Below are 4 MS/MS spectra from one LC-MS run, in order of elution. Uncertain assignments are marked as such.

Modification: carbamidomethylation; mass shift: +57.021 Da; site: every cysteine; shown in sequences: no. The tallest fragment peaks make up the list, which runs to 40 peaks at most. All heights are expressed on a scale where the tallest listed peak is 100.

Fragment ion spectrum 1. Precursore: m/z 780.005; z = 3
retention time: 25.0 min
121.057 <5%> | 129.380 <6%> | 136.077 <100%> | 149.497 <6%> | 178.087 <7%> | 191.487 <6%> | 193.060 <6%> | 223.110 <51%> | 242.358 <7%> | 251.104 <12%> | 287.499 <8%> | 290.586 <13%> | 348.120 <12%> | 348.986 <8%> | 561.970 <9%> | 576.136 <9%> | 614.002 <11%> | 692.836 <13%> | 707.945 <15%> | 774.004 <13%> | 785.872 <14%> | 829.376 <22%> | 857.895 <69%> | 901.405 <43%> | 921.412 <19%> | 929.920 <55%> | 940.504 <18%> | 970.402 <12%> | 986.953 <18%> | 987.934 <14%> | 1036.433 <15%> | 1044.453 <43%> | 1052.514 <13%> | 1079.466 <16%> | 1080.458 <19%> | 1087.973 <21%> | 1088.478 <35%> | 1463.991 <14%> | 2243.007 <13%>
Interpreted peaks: y9 (940.504), y13 2+ (692.836), y15 2+ (785.872), y16 2+ (829.376), y17 2+ (857.895), y18 2+ (901.405), y19 2+ (929.920), y20 2+ (986.953), y21 2+ (1044.453), y22 2+ (1087.973), b2 (251.104), y10-NH3 (1052.514), y19-NH3 2+ (921.412), y22-NH3 2+ (1079.466), b3-H2O (348.120), a2 (223.110), precursor-H2O 3+ (774.004), immonium Y (136.077), y22 2+ M+1 (1088.478)
Candidate: YSDNGSGSGEGEEEGSGAEVHRK
ID confidence: 90%
Also possible: none close

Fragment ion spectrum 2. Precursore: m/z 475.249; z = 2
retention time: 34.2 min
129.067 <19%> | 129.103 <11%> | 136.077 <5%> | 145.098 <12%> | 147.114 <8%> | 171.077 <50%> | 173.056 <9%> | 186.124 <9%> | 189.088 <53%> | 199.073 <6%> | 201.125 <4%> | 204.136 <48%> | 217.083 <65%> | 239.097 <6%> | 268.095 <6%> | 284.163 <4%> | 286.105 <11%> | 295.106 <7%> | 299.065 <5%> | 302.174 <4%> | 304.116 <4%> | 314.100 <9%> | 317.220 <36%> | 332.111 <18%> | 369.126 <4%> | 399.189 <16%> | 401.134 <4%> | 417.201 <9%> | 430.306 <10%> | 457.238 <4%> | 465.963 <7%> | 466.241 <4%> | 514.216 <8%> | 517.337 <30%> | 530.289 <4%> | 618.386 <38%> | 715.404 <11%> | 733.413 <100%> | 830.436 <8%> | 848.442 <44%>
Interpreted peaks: y1 (147.114), y2 (204.136), y3 (317.220), y4 (430.306), y5 (517.337), y6 (618.386), y7 (733.413), y8 (848.442), b2 (217.083), b3 (332.111), y1-H2O (129.103), y2-H2O (186.124), y7-H2O (715.404), y8-H2O (830.436), b2-H2O (199.073), b3-H2O (314.100), a2 (189.088), a3 (304.116), precursor-H2O 2+ (466.241), internal SL (201.125), internal TSL-H2O (284.163), internal TSL (302.174), internal DTSL (417.201)
Candidate: TDDTSLLGK
ID confidence: 99%
Also possible: none close

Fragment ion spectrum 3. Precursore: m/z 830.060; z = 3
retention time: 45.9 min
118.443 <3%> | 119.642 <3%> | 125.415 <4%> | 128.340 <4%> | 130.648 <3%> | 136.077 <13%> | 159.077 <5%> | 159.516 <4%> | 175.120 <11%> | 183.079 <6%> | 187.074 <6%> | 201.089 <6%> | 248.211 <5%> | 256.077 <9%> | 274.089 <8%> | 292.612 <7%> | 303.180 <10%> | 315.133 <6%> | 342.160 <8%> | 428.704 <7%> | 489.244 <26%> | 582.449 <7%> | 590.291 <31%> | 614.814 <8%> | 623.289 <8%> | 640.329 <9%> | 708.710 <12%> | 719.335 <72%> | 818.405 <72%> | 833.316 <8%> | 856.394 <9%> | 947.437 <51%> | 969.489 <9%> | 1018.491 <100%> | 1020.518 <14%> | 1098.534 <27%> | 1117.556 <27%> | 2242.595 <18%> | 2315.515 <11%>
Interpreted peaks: y1 (175.120), y2 (303.180), y4 (489.244), y5 (590.291), y6 (719.335), y7 (818.405), y9 (1018.491), y10 (1117.556), internal TG (159.077), internal AE-H2O (183.079), internal GE (187.074), internal AE (201.089), internal AQD (315.133)
Candidate: [+42.0106]-HFVAQDTLECQVAEVETGEQR
ID confidence: 90%
Also possible: none close

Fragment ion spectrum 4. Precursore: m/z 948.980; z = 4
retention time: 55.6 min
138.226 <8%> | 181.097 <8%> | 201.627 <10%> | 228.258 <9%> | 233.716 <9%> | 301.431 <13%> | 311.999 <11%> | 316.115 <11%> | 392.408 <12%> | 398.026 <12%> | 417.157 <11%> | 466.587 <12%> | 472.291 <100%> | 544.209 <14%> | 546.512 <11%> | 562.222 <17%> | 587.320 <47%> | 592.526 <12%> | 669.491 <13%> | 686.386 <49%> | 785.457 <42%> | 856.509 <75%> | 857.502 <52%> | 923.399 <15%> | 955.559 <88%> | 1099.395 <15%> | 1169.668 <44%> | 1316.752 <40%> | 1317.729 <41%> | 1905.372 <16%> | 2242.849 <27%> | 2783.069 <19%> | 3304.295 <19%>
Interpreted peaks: y4 (472.291), y5 (587.320), y6 (686.386), y7 (785.457), y8 (856.509), y9 (955.559), y11 (1169.668), y12 (1316.752), internal EGE (316.115)
Candidate: [+43.0058]-QFFEDRHSAIKLRPKEGETYFDVVAVVDPVTR isolated at M+1
ID confidence: 55%
Also possible: other (confidence 45%)

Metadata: The biological source of the sample is Homo sapiens. The fragmentation method was HCD.